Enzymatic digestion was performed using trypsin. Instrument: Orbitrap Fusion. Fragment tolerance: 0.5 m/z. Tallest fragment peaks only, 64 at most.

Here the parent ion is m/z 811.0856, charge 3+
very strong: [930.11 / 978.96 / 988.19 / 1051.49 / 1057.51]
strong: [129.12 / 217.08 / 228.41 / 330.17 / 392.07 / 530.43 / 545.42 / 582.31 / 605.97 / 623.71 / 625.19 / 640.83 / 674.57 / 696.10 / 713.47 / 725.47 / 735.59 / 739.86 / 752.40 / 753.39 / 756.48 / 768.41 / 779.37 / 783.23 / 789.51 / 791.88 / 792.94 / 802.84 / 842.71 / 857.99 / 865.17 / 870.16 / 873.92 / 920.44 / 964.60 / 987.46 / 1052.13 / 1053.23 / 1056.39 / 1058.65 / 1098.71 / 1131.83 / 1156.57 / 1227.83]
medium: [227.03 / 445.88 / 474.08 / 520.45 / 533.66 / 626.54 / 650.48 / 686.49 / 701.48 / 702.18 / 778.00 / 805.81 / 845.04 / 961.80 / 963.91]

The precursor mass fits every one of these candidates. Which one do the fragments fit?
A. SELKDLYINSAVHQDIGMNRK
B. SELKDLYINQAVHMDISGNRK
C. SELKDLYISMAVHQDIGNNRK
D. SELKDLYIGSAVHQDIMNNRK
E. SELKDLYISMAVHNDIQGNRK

B

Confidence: 99%
Peak identities:
ion	m/z
y6	674.57
y7	789.51
y8	920.44
y9	1057.51
y10	1156.57
y13^2	735.59
y14^2	791.88
y15^2	873.92
y16^2	930.11
y17^2	987.46
y18^2	1051.49
y18^3	701.48
b2	217.08
b3	330.17
b6	686.49
b13^2	756.48
y1-H2O	129.12
y9 M+1	1058.65